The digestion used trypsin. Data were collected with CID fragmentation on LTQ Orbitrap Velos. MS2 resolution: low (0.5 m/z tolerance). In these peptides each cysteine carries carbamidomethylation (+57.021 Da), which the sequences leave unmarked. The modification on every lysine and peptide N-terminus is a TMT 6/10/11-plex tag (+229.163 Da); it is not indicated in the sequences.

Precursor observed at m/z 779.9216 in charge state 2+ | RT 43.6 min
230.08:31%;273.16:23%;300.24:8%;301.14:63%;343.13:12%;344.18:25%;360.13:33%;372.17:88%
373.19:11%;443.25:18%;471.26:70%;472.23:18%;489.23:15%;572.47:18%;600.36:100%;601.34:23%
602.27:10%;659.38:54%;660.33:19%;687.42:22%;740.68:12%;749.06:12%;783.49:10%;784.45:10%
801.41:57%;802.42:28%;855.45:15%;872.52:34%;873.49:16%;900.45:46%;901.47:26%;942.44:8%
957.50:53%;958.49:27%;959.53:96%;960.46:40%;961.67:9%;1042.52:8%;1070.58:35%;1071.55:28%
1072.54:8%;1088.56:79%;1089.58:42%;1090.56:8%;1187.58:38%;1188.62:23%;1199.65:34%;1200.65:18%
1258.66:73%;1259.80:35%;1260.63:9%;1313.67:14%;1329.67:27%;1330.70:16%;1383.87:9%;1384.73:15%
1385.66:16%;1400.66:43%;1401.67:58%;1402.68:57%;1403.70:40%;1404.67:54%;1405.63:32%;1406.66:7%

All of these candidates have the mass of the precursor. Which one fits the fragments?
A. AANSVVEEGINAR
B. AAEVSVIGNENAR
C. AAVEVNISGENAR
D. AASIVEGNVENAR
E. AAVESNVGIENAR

It's E: AAVESNVGIENAR. The number of matched b and y ions is 10 for A, 15 for B, 14 for C, 11 for D and 21 for E.

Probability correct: 99%
Interpreted peaks: 600.36 (b4), 959.53 (y9), 372.17 (b2), 1088.56 (y10), 1258.66 (y12), 471.26 (b3), 301.14 (b1), 801.41 (b6), 659.38 (y6), 957.50 (b8), 900.45 (b7), 1089.58 (y10 isotope), 960.46 (y9 isotope), 1187.58 (y11), 1259.80 (y12 isotope), 1070.58 (b9), 1199.65 (b10), 872.52 (y8), 360.13 (y3), 1071.55 (b9 isotope), 802.42 (b6 isotope), 958.49 (b8 isotope), 901.47 (b7 isotope), 344.18 (a2), 1188.62 (y11 isotope), 273.16 (a1), 601.34 (b4 isotope), 687.42 (b5), 660.33 (y6 isotope), 443.25 (a3), 1200.65 (b10 isotope), 1385.66 (b12 isotope), 873.49 (y8 isotope), 855.45 (y8-NH3), 1384.73 (b12), 489.23 (y4), 1313.67 (b11), 343.13 (y3-NH3), 373.19 (b2 isotope), 783.49 (b6-H2O), 602.27 (y5), 942.44 (y9-NH3)